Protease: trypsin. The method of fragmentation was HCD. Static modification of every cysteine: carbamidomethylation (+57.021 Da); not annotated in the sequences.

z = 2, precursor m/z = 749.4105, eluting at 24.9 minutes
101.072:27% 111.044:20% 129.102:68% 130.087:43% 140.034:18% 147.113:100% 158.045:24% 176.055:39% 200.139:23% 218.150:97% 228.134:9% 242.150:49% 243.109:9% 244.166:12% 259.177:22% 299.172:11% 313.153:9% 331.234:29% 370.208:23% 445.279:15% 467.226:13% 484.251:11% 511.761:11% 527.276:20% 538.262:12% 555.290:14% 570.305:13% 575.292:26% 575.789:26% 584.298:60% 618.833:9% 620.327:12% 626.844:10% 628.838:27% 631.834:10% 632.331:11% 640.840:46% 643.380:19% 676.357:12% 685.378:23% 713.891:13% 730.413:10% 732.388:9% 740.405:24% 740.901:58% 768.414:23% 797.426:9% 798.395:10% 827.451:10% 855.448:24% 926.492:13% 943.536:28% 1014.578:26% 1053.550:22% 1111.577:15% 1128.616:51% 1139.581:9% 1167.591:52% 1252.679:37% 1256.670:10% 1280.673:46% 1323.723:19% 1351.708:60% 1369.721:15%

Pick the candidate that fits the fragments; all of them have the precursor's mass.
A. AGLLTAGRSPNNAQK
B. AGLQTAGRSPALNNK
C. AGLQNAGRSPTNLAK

The peptide is AGLQNAGRSPTNLAK (C). Counting the matched b and y ions gives 8 for A, 10 for B and 27 for C.

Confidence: 99%
Labelled peaks: 147.113 = y1; 218.150 = y2; 331.234 = y3; 445.279 = y4; 643.380 = y6; 730.413 = y7; 943.536 = y9; 1014.578 = y10; 1128.616 = y11; 1256.670 = y12; 628.838 = y12^2; 685.378 = y13^2; 713.891 = y14^2; 242.150 = b3; 370.208 = b4; 484.251 = b5; 555.290 = b6; 768.414 = b8; 855.448 = b9; 1053.550 = b11; 527.276 = b11^2; 1167.591 = b12; 584.298 = b12^2; 1280.673 = b13; 640.840 = b13^2; 1351.708 = b14; 676.357 = b14^2; 129.102 = y1-18; 130.087 = y1-17; 200.139 = y2-18; 1111.577 = y11-17; 620.327 = y12-17^2; 467.226 = b5-17; 538.262 = b6-17; 575.292 = b12-18^2; 575.789 = b12-17^2; 631.834 = b13-18^2; 632.331 = b13-17^2; 101.072 = a2; 827.451 = a9; 1252.679 = a13; 1323.723 = a14; 740.405 = prec-18^2; 740.901 = prec-17^2; 228.134 = int NL; 243.109 = int QN; 299.172 = int GLQ; 313.153 = int PTN